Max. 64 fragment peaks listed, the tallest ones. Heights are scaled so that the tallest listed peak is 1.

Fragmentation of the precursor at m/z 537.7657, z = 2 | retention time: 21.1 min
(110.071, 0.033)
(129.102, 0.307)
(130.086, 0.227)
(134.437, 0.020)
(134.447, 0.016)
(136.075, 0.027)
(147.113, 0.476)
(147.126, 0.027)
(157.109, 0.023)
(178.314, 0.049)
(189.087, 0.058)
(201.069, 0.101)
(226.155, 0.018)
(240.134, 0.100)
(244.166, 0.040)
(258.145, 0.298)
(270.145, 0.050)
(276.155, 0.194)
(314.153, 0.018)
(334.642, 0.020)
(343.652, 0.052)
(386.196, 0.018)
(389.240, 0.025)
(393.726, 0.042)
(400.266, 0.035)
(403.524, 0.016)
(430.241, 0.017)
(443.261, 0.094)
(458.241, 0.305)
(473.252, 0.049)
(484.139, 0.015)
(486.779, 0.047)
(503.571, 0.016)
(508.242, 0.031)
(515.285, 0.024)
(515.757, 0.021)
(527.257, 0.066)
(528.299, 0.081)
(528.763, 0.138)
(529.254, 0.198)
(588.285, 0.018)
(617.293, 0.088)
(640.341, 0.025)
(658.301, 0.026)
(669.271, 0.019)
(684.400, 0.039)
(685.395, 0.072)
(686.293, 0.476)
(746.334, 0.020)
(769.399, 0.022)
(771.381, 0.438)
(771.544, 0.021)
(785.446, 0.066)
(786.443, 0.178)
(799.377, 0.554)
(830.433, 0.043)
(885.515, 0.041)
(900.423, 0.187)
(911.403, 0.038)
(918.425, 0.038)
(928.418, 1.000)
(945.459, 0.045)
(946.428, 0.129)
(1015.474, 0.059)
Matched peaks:
147.113,y(1) +K
276.155,y(2) +E
389.240,y(3) +I
617.293,y(4) +C[+125.0477]
746.334,y(5) +E
918.425,y(7) +AT
458.241,b(4)
686.293,b(5) +C[+125.0477]
343.652,b(5)(2+)
799.377,b(6) +I
928.418,b(7) +E
129.102,y(1)-H2O
130.086,y(1)-NH3
258.145,y(2)-H2O
669.271,b(5)-NH3
334.642,b(5)-H2O(2+)
430.241,a(4)
658.301,a(5)
771.381,a(6)
900.423,a(7)
528.763,precursor-H2O(2+)
529.254,precursor-NH3(2+)
Match: RATEC[+125.0477]IEK
Confidence in the match: confident, 99%
Chemical formula: C44H75N13O16S
Mass error: -0.6 ppm
Explained intensity: 73%
Bonds covered: 6 of 7
Observed mass: 1073.517 Da

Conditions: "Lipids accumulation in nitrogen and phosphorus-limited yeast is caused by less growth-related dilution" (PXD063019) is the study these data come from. Organisms in this study: Yarrowia lipolytica and Rhodotorula toruloides. Conditions of this sample: strain: IFO0880; material: cells; method: label-free data-dependent acquisition, Orbitrap Fusion Lumos. Protease for the digest: trypsin. Fragmentation method: HCD.